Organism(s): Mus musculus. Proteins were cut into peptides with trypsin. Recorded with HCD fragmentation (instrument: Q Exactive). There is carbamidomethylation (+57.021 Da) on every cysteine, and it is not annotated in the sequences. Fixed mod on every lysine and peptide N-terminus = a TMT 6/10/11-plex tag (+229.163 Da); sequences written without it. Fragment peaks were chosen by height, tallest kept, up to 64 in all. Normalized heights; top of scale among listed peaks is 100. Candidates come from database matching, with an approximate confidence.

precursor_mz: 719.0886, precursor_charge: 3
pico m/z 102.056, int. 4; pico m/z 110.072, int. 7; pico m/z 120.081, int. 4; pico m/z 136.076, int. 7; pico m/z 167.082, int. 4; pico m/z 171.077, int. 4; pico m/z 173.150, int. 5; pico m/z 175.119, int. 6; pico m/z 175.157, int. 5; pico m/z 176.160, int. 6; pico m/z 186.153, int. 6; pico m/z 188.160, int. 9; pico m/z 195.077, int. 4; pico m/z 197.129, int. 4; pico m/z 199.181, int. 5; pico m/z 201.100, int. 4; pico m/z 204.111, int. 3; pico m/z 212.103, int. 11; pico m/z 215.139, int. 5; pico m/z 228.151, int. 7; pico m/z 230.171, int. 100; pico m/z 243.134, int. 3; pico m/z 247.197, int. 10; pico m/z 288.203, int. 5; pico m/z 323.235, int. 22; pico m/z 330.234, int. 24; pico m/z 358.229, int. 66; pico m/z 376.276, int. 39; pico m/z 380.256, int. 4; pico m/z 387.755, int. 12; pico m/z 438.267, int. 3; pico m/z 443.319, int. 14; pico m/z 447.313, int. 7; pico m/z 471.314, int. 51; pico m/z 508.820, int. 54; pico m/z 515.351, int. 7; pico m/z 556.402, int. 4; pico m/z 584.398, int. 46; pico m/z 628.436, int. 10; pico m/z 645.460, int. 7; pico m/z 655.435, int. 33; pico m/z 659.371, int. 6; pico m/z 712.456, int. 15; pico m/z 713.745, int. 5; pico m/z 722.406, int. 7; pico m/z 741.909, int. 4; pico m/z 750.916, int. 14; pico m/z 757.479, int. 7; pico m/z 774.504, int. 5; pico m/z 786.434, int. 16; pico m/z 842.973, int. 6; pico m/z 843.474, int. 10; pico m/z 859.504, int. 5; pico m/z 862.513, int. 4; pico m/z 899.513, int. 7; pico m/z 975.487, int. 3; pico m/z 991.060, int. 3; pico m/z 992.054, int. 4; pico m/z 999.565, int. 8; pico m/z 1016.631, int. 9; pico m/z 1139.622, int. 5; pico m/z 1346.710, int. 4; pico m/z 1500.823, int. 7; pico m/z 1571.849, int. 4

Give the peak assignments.
imm. E 102.056 | int PN 212.103 | int LE-CO 215.139 | tag ion 230.171 | int LE 243.134 | y3(2+) 323.235 | a1 330.234 | b1 358.229 | y1 376.276 | y4(2+) 387.755 | a2 443.319 | b2 471.314 | y6(2+) 508.820 | y2-NH3 515.351 | a3 556.402 | b3 584.398 | y3-NH3 628.436 | y3 645.460 | b4 655.435 | b5 712.456 | y10(2+) 722.406 | y11-H2O(2+) 741.909 | y11(2+) 750.916 | y4-NH3 757.479 | y4 774.504 | y12(2+) 786.434 | y13(2+) 842.973 | y13(2+) isotope 843.474 | y14(2+) 899.513 | y6 1016.631 | b9 1139.622 | y11 1500.823 | y12 1571.849

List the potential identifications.
QLLAGPNTDLEELRK
Confidence: 99%

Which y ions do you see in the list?
y1, y3, y4, y6, y10, y11, y12, y13 and y14.

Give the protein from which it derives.
TBC1 domain family member 22A (Tbc1d22a, Q8R5A6), residues 202 to 216.

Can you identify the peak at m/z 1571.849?
m/z 1571.849 is y12: the last 12 residues (AGPNTDLEELRK), charge 1+.

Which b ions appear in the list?
b1, b2, b3, b4, b5 and b9.